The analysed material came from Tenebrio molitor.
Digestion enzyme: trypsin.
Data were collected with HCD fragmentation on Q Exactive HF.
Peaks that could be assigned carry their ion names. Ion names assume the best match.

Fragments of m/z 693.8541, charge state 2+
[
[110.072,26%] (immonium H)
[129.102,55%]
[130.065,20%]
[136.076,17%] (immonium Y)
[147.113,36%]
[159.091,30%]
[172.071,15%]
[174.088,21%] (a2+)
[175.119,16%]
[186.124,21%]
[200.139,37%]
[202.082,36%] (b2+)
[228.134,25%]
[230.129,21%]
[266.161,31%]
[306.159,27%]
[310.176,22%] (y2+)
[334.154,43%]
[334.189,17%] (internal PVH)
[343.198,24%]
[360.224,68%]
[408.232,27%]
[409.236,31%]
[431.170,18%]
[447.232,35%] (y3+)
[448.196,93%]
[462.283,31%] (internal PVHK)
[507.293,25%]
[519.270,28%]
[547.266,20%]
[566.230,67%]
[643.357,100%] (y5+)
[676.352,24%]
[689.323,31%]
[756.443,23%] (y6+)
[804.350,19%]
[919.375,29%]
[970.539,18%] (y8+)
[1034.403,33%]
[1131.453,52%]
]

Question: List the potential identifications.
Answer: NSNTDVIPVHKY [almost certain]

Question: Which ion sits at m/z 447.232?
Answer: Peak m/z 447.232 -> y3+: the last 3 residues (HKY), charge 1+.

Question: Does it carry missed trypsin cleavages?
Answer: 1 in total, after K11.